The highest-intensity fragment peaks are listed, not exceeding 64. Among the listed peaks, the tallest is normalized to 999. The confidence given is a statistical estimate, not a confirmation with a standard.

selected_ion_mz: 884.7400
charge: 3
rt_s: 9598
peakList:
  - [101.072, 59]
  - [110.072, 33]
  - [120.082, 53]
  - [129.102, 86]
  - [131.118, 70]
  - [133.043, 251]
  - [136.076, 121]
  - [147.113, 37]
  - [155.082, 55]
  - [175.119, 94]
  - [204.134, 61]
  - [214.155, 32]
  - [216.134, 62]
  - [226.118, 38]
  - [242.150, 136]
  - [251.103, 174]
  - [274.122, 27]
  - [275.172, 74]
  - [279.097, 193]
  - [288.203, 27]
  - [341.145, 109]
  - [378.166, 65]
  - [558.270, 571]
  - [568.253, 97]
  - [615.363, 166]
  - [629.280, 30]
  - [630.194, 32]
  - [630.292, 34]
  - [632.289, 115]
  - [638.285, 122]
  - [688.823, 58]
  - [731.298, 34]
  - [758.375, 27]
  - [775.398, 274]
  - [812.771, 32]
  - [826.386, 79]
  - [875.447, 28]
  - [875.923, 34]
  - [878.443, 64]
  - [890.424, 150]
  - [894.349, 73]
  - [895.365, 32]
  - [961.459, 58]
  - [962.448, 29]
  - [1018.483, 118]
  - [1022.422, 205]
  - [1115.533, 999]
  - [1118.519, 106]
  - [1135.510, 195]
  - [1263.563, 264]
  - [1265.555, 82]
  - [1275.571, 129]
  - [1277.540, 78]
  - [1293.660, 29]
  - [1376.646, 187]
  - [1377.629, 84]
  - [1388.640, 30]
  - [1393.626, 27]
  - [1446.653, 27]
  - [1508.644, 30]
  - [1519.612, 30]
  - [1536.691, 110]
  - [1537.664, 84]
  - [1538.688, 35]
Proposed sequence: DYVESHYQLQLC[Carbamidomethyl]PGADC[Carbamidomethyl]PMVIR isolated at M+1
Confidence: 0.90
Competing matches: nothing close
Mods: carbamidomethylation on C12 and carbamidomethylation on C17
Calculated monoisotopic mass: 2650.1978 Da
Bond coverage: 15 of 21
Protein's organism: Homo sapiens
Observed mass: 2651.198 Da (M+1 peak)
Stretches of unproven order: D1-Y2, E4-H6, Y7-Q8, P18-V20
Assignments: 101.072 imm Q, 110.072 imm H, 133.043 imm C(cam), 136.076 imm Y, 155.082 internal PG, 175.119 y1, 214.155 internal QL-CO, 226.118 internal PGA, 242.150 internal QL, 251.103 a2, 274.122 internal LC[Carbamidomethyl], 279.097 b2, 288.203 y2, 341.145 internal PGAD, 378.166 b3, 558.270 y10²⁺, 568.253 b9²⁺, 615.363 y5, 629.280 y11-H2O²⁺, 632.289 b10²⁺, 638.285 y11²⁺, 688.823 b11²⁺, 731.298 b6, 758.375 y6-NH3, 775.398 y6, 890.424 y7, 961.459 y8, 1018.483 y9, 1022.422 b8, 1115.533 y10, 1135.510 b9, 1263.563 b10, 1275.571 y11, 1376.646 b11, 1388.640 y12, 1536.691 b12

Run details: Biological source: Homo sapiens. The sample: material: formalin-fixed paraffin-embedded tumor tissue; clinical group: diffuse large B-cell lymphoma; mixed: patient tumor and super-SILAC cell line standard; extract: tryptic peptides, strong anion exchange fractionation. Protease for the digest: trypsin. Spectra were acquired by HCD fragmentation.